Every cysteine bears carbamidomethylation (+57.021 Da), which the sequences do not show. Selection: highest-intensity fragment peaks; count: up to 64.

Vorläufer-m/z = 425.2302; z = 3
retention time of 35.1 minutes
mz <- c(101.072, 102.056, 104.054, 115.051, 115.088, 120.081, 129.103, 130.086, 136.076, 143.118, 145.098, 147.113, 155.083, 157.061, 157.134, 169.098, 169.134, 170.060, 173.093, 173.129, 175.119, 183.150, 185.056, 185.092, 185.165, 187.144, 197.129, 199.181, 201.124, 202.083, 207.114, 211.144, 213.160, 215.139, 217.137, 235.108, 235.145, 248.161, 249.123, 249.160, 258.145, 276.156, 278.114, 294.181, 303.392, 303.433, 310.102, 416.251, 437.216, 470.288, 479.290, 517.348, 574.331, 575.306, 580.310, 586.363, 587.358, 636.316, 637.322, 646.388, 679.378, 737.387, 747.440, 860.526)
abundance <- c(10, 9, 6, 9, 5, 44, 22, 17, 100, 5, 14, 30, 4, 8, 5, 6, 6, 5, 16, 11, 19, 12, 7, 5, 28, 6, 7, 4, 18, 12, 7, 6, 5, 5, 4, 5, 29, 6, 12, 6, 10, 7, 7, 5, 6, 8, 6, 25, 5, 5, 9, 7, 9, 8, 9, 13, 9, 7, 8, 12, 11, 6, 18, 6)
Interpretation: SNDPLTETIRK
Assignment confidence: very high
Modifications: none; Chemical formula: C53H92N16O20; Bonds covered: 7 of 10; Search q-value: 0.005; Source protein: Murinoglobulin-1 (Mug1, P28665); Position in protein: 725-735; Species: Mus musculus; Neutral mass: 1272.669 Da; Order taken from the database: S1-N2, T8-R10
Peak labels:
ion	m/z
Imm-E	102.06
y(1)-18	129.10
y(1)-17	130.09
y(1)	147.11
b(2)-17	185.06
b(2)	202.08
y(8)-18(2+)	470.29
y(8)(2+)	479.29
y(4)	517.35
y(5)	646.39
y(6)	747.44
y(7)	860.53

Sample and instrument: Species in the dataset: Homo sapiens and Mus musculus. The peptides result from digestion with trypsin. Fragmentation used: HCD.